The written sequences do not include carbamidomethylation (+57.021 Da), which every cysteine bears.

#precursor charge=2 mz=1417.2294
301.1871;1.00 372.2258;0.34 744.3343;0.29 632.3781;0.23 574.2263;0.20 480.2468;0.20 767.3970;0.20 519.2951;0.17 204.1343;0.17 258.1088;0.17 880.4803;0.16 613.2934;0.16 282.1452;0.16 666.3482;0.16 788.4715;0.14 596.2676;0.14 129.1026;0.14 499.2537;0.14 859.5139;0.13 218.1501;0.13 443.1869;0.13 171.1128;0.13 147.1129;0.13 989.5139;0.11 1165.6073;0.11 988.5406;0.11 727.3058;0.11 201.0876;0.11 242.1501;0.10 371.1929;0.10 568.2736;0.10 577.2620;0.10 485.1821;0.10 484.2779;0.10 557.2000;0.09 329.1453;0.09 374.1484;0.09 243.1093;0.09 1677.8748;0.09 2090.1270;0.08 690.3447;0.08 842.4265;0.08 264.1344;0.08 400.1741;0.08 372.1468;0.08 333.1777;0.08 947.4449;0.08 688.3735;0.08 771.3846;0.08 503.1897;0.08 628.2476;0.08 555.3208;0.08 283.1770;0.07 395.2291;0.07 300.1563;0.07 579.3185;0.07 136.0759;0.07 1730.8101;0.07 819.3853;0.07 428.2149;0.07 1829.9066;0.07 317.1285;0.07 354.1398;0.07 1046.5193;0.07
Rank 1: AVAEGANMPTTIAATDAFIEAGVLFAPGK (confident, 99%)
PTMs: none
Elemental formula: C127H201N31O40S
Calculated mass: 2832.4368 Da
Precursor mass error: +2.6 ppm
Bonds covered: 17 of 28
From protein: Glutamate dehydrogenase (gdhA, B4F018)
Position in protein: 341-369
Measured neutral mass: 2832.444 Da
Order not shown by the fragments: A1-V2, P9-I12, A13-I19, G22-V23
Explained peaks: {"y1-H2O": 129.1026, "y1": 147.1129, "b2": 171.1128, "internal-AE": 201.0876, "y2": 204.1343, "b3": 242.1501, "internal-GAN": 243.1093, "internal-AEG": 258.1088, "internal-VAE-H2O": 282.1452, "y3-H2O": 283.1770, "internal-VAE": 300.1563, "y3": 301.1871, "internal-ANM": 317.1285, "internal-AEGA": 329.1453, "b4": 371.1929, "y4": 372.2258, "internal-GANM": 374.1484, "b5": 428.2149, "internal-PTTIA": 484.2779, "b6": 499.2537, "y5": 519.2951, "b7-NH3": 596.2676, "b7": 613.2934, "y6": 632.3781, "b8-NH3": 727.3058, "b8": 744.3343, "y8": 788.4715, "y9": 859.5139, "y10": 988.5406, "y17": 1677.8748, "y21": 2090.1270}

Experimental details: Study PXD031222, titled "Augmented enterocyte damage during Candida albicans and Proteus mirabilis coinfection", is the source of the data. Species in the dataset: Candida albicans and Proteus mirabilis HI4320. Sample details: strain: HI4320; medium: KBM cell culture medium; treatment: none (unconditioned medium); time: 5 h. Enzyme: trypsin. The instrument was Q Exactive HF.